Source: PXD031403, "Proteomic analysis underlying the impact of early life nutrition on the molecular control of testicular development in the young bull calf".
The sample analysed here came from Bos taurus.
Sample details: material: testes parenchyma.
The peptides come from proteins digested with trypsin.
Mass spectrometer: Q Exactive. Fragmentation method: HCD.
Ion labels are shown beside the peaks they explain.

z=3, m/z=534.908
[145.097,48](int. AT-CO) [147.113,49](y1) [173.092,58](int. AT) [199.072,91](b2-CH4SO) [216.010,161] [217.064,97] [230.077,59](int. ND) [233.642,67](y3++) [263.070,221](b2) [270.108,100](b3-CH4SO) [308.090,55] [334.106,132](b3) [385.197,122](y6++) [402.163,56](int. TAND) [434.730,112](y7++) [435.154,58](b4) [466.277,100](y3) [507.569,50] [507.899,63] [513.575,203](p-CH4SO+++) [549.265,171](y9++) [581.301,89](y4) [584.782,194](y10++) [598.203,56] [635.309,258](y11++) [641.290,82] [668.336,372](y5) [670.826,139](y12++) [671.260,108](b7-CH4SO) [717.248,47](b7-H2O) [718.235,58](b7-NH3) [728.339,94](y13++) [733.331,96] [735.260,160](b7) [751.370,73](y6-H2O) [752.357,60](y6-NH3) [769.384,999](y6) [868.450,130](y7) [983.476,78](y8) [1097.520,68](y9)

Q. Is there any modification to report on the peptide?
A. Yes: oxidation on M1.

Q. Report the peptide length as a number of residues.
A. Residues: 14.

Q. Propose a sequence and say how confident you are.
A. M(+15.99)DATANDVTSDRYK - near certain, 99%